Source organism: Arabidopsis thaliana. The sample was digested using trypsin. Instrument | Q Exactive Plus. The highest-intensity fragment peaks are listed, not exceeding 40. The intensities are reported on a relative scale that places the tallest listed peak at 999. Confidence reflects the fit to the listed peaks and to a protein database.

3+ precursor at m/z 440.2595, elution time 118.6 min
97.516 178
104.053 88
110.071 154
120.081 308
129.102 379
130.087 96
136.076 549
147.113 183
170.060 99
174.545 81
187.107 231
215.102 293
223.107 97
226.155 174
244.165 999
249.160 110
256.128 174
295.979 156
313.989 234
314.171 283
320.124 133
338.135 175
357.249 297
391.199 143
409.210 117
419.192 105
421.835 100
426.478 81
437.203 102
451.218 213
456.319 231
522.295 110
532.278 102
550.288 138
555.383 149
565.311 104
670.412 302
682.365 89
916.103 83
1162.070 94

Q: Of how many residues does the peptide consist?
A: 12 residues long.

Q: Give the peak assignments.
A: y1 +K 147.113 | y2 +P 244.165 | y3 +L 357.249 | y4 +V 456.319 | y5 +V 555.383 | y6 +D 670.412 | b2 +VS 187.107 | b4 +SY 437.203 | b5 +L 550.288 | y1-H2O 129.102 | y1-NH3 130.087 | y2-H2O 226.155 | b3-H2O 256.128 | b4-H2O 419.192 | b5-H2O 532.278 | a4 409.210 | a5 522.295 | internal-VD 215.102 | internal-VDV 314.171 | internal-SSY-H2O 320.124 | internal-SSY 338.135 | internal-SSYL 451.218 | immonium Y 136.076

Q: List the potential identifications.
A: VSSYLVDVVLPK - confident, 99%

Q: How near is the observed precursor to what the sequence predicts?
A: The computed m/z is 440.2587; the error is therefore +1.7 ppm.

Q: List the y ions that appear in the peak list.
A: y1, y2, y3, y4, y5 and y6.

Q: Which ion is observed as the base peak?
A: The peak at m/z 244.165 is the ion y2, which here means the last 2 residues (PK), charge 1+.